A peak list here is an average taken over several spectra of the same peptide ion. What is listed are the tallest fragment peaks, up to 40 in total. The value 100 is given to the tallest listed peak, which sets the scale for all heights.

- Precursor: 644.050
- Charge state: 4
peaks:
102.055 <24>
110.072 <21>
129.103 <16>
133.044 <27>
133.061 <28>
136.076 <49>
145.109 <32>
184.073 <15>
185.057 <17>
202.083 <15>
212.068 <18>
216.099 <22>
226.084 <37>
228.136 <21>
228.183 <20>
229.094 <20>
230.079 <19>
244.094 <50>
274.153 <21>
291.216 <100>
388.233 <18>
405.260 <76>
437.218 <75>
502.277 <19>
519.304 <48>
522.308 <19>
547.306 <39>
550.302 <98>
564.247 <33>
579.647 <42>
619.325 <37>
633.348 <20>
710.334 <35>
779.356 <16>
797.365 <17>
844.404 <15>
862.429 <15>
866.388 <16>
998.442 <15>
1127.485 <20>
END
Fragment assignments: 291.216: y1 +K[iTRAQ4plex]; 405.260: y2 +N; 519.304: y3 +N; 633.348: y4 +N; 274.153: b1 +[iTRAQ4plex]-E; 437.218: b2 +Y; 550.302: b3 +I; 710.334: b4 +C[Carbamidomethyl]; 797.365: b5 +S; 998.442: b7 +SN; 1127.485: b8 +E; 388.233: y2-NH3; 502.277: y3-NH3; 844.404: y6-NH3; 779.356: b5-H2O; 866.388: b6-H2O; 522.308: a3; 184.073: int. SN-H2O; 202.083: int. SN; 216.099: int. NE-CO; 226.084: int. NE-H2O; 228.136: int. LN; 229.094: int. NN; 244.094: int. NE; 102.055: Imm-E; 133.044: Imm-C(cam); 136.076: Imm-Y; 145.109: tag ion
Putative peptide: [iTRAQ4plex]-EYIC[Carbamidomethyl]SSNELNETQNNNNNK[iTRAQ4plex] [0.99]
Mods: an iTRAQ 4-plex tag on the N-terminus, carbamidomethylation on C4 and an iTRAQ 4-plex tag on K19
Matched intensity: 76%
Bonds covered: 11 of 18

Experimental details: The biological source of the sample is Plasmodium falciparum. Acquired with HCD fragmentation.